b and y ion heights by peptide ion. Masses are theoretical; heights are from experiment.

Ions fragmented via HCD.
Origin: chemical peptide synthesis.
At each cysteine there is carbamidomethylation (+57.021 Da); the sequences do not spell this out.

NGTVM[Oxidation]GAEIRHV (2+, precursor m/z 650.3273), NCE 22
255.145 [322] "y2"
273.119 [464] "b3"
372.188 [214] "b4"
411.246 [500] "y3"
514.271 [464] "y9++"
519.223 [179] "b5"
524.330 [357] "y4"
564.795 [393] "y10++"
591.788 [1000] "b11++"
593.306 [500] "y11++"
647.282 [179] "b7"
653.373 [286] "y5"
776.324 [214] "b8"
781.432 [929] "y7"
928.467 [929] "y8"
1027.535 [322] "y9"
1045.510 [393] "b10"

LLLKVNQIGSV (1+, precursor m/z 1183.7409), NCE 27
227.175 [160] "b2"
340.259 [110] "b3"
375.224 [30] "y4"
468.354 [220] "b4"
503.282 [30] "y5"
567.423 [740] "b5"
617.325 [70] "y6"
681.466 [300] "b6"
716.394 [60] "y7"
809.524 [590] "b7"
844.489 [290] "y8"
922.608 [1000] "b8"
957.573 [190] "y9"
979.630 [220] "b9"
1066.662 [280] "b10"
1070.657 [40] "y10"

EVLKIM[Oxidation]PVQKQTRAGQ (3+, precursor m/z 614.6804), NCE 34
147.076 [170] "y1"
204.098 [50] "y2"
229.118 [620] "b2"
275.135 [20] "y3"
342.202 [60] "b3"
394.722 [160] "y7++"
431.236 [100] "y4"
458.752 [70] "y8++"
470.297 [40] "b4"
508.286 [40] "y9++"
532.284 [510] "y5"
556.812 [750] "y10++"
583.381 [90] "b5"
630.330 [360] "y11++"
655.879 [40] "b11++"
660.342 [1000] "y6"
686.872 [420] "y12++"
730.417 [190] "b6"
750.919 [440] "y13++"
788.437 [820] "y7"
807.461 [400] "y14++"
916.496 [770] "y8"
926.538 [30] "b8"
1015.564 [80] "y9"
1112.617 [660] "y10"
1259.652 [30] "y11"

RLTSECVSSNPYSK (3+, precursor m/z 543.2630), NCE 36
147.113 [90] "y1"
234.145 [210] "y2"
247.634 [10] "y4++"
270.192 [30] "b2"
294.161 [60] "b5++"
371.240 [110] "b3"
374.176 [20] "b6++"
397.208 [80] "y3"
458.272 [220] "b4"
467.227 [30] "b8++"
494.261 [720] "y4"
521.237 [40] "y9++"
587.315 [1000] "b5"
608.304 [150] "y5"
695.336 [260] "y6"
747.345 [770] "b6"
782.368 [920] "y7"
846.414 [100] "b7"
881.436 [190] "y8"
1134.521 [20] "b10"

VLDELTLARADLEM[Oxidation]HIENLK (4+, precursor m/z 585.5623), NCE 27
147.113 [20] "y1"
213.160 [150] "b2"
328.187 [30] "b3"
377.216 [10] "y6++"
450.734 [40] "y7++"
503.282 [20] "y4"
571.797 [60] "y9++"
590.645 [60] "y15+++"
616.366 [20] "y5"
628.340 [90] "y16+++"
671.361 [110] "b6"
709.697 [1000] "y18+++"
742.880 [10] "y12++"
747.391 [270] "y19+++"
753.425 [20] "y6"
778.398 [30] "y13++"
834.941 [30] "y14++"
885.464 [80] "y15++"
942.006 [30] "y16++"

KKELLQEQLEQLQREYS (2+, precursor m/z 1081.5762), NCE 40
257.197 [1000] "b2"
386.240 [621] "b3"
499.324 [648] "b4"
554.257 [675] "y4"
612.408 [432] "b5"
682.315 [540] "y5"
740.466 [135] "b6"
795.400 [567] "y6"
923.458 [973] "y7"
997.568 [189] "b8"
1052.501 [703] "y8"
1165.585 [621] "y9"
1293.643 [621] "y10"
1422.686 [459] "y11"
1550.745 [162] "y12"